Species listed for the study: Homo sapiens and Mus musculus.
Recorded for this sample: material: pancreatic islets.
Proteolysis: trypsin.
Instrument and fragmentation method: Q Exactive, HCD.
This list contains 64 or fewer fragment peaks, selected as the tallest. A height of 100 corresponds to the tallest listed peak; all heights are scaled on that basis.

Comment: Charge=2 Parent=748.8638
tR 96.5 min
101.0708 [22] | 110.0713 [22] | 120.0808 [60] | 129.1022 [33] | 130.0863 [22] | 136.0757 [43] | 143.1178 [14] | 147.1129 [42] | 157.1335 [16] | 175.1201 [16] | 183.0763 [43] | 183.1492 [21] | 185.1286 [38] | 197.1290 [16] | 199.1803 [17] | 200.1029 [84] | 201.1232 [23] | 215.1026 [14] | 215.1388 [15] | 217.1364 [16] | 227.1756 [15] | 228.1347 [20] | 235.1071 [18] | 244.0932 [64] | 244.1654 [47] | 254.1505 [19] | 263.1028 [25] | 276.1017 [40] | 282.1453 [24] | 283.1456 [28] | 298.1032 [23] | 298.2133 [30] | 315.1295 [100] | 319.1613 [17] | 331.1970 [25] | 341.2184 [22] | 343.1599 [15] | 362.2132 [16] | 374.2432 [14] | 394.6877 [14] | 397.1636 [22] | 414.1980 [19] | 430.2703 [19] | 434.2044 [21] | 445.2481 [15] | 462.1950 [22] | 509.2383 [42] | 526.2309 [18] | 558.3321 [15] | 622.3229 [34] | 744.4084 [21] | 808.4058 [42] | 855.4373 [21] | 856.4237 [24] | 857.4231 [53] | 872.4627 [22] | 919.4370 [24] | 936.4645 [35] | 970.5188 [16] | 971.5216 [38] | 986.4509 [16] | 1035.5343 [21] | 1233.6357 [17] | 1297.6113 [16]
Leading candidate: AQDFVQWLM(+15.99)NTK (99%)
Modified residues: oxidation on M9
Formula: C67H101N17O20S
Theoretical neutral mass: 1495.7130 Da
Explained intensity: 42%
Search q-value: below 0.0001
Measured neutral mass: 1495.713 Da
Stretches of unproven order: A1-Q2, M9-T11
Annotation: 315.1295 b3, 200.1029 b2, 120.0808 imm. F, 183.0763 b2-NH3, 509.2383 y4, 808.4058 y6, 147.1129 y1, 936.4645 y7, 622.3229 y5, 129.1022 y1-H2O, 919.4370 y7-NH3, 298.1032 b3-NH3, 130.0863 y1-NH3, 101.0708 imm. Q, 462.1950 b4, 872.4627 y7-CH4SO, 434.2044 a4, 744.4084 y6-CH4SO, 1035.5343 y8, 1297.6113 y10